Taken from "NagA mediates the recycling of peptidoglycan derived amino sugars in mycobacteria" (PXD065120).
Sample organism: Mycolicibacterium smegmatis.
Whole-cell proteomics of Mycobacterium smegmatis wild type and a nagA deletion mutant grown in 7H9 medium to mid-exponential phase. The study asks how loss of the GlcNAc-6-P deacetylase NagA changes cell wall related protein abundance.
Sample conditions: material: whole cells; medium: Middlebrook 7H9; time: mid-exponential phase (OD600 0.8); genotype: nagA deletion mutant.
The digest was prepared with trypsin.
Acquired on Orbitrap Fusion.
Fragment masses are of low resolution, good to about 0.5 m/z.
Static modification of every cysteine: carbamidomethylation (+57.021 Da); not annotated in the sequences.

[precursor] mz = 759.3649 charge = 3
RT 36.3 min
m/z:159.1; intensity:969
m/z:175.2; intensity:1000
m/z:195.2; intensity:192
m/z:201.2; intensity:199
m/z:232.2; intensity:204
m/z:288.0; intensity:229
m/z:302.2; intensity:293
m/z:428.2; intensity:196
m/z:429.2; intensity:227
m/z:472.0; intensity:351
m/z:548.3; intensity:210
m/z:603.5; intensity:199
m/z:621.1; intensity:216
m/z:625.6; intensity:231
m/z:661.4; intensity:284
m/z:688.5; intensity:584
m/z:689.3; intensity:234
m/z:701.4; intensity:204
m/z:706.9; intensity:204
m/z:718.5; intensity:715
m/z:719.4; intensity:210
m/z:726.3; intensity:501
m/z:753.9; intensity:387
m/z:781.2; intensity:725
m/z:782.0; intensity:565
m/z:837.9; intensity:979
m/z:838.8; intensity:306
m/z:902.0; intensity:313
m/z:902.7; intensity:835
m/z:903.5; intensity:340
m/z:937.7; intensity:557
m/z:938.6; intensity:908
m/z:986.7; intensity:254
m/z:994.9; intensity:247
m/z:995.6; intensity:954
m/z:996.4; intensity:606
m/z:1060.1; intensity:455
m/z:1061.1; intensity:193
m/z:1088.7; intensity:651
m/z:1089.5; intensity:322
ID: TGEDAELADRFESHGLHVHR - 99%
Modifications: none; Calculated mass: 2275.0730 Da; Share of listed intensity explained: 47%; Cleavages seen: 13 of 19; Species: Mycolicibacterium smegmatis
Matched peaks: 159.1: b2 | 175.2: y1 | 288.0: b3 | 302.2: b6 2+ | 428.2: y7 2+ | 472.0: y8 2+ | 548.3: y4 | 603.5: b11 2+ | 625.6: y16 3+ | 661.4: y5 | 701.4: y6-NH3 or b19 3+ | 706.9: y18 3+ | 718.5: y6 | 719.4: y6 M+1 | 781.2: y13 2+ | 837.9: y14 2+ | 902.0: y15 2+ | 937.7: y16 2+ | 994.9: y17 2+